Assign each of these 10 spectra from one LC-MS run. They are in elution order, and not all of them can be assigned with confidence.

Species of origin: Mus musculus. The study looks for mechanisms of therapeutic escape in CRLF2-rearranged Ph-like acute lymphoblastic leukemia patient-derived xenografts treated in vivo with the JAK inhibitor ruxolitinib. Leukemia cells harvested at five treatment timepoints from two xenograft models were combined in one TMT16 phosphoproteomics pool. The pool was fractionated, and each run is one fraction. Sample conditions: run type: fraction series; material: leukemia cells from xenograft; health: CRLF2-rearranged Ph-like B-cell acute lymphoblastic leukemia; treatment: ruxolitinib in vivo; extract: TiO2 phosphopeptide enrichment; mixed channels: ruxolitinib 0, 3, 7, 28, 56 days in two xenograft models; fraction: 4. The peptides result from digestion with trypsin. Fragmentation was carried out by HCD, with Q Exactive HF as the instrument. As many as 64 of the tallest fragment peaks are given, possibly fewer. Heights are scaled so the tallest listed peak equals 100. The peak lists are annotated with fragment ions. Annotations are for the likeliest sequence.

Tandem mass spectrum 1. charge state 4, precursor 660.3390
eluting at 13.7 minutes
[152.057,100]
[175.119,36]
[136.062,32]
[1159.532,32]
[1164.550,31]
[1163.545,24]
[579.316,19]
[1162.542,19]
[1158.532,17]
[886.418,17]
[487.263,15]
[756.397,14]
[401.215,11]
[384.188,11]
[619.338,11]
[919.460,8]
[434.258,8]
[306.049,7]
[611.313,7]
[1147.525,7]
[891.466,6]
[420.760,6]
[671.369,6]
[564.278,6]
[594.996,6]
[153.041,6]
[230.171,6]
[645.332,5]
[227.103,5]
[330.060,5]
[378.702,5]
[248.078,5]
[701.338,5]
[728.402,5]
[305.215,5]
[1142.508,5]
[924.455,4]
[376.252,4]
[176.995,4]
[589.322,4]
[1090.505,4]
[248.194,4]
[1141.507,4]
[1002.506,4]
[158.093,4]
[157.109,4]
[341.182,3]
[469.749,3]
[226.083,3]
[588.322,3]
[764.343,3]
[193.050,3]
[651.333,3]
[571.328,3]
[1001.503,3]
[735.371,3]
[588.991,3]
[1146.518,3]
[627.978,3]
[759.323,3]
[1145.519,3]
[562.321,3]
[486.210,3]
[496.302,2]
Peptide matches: no peptide assigned

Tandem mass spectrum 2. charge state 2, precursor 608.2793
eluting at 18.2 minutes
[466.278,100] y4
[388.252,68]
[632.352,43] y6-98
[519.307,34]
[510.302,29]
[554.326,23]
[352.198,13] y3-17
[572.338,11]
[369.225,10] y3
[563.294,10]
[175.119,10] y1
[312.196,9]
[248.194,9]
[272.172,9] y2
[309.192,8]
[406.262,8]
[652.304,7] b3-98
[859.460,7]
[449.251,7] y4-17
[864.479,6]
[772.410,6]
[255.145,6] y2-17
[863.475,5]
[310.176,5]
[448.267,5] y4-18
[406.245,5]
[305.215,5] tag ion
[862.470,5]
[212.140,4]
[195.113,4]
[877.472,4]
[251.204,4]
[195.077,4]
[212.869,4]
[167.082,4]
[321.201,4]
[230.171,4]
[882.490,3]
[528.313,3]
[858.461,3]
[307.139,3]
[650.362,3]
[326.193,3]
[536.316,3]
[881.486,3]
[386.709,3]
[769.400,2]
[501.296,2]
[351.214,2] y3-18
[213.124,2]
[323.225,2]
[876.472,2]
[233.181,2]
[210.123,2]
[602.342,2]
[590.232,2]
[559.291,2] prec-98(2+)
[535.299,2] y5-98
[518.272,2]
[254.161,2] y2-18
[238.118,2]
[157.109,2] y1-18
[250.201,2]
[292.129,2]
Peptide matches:
1) (tmtpro)-T(ph)PS(ph)PPPR 99%
Mass error: +1.5 ppm

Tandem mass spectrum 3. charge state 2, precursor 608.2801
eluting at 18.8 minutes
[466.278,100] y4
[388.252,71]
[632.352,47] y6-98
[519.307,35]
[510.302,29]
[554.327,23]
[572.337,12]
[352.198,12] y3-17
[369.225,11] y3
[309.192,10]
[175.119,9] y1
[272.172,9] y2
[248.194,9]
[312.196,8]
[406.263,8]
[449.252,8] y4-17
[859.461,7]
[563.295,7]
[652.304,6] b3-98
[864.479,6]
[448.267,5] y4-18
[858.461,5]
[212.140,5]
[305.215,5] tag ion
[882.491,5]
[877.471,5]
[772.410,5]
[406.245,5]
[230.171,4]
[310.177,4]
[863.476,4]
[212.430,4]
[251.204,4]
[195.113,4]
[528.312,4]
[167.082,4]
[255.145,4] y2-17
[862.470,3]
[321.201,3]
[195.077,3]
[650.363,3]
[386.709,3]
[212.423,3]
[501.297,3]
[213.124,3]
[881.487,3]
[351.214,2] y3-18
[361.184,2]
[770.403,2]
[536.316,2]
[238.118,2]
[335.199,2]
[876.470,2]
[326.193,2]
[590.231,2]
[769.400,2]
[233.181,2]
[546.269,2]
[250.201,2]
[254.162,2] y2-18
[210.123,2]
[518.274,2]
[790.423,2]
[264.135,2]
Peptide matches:
1) (tmtpro)-T(ph)PS(ph)PPPR 95%
Mass error: +2.8 ppm

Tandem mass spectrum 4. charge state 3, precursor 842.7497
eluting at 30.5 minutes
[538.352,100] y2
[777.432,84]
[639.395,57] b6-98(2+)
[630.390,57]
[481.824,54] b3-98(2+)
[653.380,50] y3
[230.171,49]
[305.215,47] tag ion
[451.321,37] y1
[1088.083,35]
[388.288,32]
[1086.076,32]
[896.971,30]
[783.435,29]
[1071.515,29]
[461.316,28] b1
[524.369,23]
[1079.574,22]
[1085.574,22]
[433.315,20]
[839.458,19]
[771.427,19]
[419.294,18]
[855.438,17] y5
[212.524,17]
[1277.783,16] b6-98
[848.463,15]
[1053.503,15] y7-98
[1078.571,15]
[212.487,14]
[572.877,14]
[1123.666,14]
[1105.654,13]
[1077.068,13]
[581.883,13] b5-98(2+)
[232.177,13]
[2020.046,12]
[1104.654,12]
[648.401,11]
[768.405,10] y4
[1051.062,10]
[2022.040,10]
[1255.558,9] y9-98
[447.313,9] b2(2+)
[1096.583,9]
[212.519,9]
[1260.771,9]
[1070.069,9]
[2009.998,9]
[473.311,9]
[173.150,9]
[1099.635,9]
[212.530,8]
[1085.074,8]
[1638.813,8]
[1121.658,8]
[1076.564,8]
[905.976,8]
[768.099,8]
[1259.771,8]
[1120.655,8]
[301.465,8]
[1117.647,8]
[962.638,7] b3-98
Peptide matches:
1) (tmtpro)-RK(tmtpro)S(ph)LSDS(ph)ESDDSK(tmtpro) 90%
2) (tmtpro)-RK(tmtpro)S(ph)LSDSES(ph)DDSK(tmtpro) 5%
The doubt is over which residue is modified.
Mass error: +1.6 ppm

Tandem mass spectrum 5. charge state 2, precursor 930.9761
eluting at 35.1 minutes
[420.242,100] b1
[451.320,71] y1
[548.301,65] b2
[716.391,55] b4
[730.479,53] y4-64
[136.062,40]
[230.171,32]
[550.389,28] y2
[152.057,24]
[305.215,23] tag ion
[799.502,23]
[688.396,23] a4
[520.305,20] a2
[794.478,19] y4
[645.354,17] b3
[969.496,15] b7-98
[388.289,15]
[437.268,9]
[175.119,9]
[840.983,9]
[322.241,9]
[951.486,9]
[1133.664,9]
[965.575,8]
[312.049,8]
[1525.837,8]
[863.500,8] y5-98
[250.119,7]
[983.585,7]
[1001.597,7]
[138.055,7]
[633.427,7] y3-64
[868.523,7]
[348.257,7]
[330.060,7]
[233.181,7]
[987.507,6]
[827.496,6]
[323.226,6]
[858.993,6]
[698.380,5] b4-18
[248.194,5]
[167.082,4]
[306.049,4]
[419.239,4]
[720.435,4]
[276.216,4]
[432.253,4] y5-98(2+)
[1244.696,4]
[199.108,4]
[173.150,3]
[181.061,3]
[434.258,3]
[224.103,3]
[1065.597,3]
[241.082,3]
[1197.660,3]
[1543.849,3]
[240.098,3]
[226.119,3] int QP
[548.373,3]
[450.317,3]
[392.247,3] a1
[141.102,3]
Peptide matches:
1) (tmtpro)-DQPAPSS(ph)PM(ox)VK(tmtpro) 95%
Mass error: +1.5 ppm

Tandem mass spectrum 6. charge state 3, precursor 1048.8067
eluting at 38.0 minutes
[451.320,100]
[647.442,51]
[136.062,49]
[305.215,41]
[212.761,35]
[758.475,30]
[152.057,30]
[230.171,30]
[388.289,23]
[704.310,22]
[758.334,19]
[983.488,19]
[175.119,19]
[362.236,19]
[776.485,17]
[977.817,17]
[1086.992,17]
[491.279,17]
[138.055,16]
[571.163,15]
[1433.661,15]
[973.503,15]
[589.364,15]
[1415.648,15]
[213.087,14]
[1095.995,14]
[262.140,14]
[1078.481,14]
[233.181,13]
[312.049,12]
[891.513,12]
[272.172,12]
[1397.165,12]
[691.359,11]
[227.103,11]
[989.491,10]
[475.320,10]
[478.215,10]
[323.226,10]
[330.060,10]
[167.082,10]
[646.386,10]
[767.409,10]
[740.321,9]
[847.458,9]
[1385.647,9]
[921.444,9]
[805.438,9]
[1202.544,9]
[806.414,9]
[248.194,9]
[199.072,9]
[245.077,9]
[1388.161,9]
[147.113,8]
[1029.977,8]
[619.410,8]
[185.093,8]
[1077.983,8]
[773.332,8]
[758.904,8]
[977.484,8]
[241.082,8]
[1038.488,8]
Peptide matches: unknown

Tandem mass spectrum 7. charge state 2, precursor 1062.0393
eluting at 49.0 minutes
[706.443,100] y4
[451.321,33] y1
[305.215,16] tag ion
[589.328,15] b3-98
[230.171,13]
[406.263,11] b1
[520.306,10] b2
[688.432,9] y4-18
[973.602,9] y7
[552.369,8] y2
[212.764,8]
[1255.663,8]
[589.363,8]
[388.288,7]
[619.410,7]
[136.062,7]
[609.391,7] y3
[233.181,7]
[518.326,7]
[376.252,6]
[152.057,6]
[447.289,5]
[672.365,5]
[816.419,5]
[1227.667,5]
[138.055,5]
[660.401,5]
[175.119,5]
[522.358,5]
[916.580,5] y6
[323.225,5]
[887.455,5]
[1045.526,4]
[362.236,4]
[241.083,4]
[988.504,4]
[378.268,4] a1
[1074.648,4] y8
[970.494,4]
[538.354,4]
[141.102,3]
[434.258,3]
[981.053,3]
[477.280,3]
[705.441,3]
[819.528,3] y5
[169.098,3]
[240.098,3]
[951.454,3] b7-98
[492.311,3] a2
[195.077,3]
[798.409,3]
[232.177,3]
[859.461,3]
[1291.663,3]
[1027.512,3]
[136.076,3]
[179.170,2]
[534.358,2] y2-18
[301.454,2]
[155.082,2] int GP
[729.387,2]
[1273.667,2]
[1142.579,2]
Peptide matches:
1) (tmtpro)-TNS(ph)M(ox)GSATGPLPGTK(tmtpro) 85%
2) (tmtpro)-TNSM(ox)GS(ph)ATGPLPGTK(tmtpro) 15%
The doubt is over which residue is modified.
Mass error: +0.6 ppm

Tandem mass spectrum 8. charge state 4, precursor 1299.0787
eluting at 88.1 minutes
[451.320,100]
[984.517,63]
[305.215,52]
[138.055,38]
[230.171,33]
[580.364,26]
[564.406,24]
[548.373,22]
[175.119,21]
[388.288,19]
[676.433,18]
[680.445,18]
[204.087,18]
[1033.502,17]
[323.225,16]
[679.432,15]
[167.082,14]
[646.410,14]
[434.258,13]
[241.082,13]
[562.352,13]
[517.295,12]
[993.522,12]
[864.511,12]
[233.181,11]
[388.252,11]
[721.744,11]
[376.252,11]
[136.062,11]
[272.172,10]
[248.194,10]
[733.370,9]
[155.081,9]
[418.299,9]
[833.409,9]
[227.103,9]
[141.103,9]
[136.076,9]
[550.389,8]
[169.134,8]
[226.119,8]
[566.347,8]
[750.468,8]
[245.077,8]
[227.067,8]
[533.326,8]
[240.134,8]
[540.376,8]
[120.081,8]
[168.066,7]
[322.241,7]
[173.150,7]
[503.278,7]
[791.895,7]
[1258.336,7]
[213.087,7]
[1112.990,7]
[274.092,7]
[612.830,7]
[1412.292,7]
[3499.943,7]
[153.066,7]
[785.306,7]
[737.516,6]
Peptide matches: not identified

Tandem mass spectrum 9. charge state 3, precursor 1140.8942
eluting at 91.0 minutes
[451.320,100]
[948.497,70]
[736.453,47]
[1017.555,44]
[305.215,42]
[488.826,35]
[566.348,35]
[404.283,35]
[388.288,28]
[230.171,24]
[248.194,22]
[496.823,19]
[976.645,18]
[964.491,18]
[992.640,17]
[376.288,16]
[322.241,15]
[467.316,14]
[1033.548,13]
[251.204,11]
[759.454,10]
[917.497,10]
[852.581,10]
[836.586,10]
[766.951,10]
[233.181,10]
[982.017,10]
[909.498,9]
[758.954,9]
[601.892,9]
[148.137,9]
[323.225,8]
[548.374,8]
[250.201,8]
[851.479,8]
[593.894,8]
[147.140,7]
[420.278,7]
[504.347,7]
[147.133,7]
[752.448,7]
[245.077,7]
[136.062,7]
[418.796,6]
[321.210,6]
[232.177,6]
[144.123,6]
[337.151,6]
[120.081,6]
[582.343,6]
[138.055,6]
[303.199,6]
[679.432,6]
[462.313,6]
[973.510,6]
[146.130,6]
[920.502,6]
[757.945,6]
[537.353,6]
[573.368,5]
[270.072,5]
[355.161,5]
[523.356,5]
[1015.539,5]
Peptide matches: no reliable match

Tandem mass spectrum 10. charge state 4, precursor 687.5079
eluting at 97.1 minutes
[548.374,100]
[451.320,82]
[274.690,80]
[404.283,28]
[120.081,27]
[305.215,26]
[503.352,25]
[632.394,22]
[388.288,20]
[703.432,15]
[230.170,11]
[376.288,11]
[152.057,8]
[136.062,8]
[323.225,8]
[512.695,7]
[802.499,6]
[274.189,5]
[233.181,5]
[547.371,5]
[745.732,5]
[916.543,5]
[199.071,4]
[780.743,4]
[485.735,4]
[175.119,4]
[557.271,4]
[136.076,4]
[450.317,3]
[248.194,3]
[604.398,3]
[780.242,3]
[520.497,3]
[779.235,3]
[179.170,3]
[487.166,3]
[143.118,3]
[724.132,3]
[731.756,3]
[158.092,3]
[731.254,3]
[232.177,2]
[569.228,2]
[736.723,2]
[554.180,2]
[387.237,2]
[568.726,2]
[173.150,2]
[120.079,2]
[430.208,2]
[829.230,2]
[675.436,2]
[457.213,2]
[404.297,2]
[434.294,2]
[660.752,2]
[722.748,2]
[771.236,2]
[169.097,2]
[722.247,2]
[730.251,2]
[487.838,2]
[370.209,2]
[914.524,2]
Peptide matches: not identified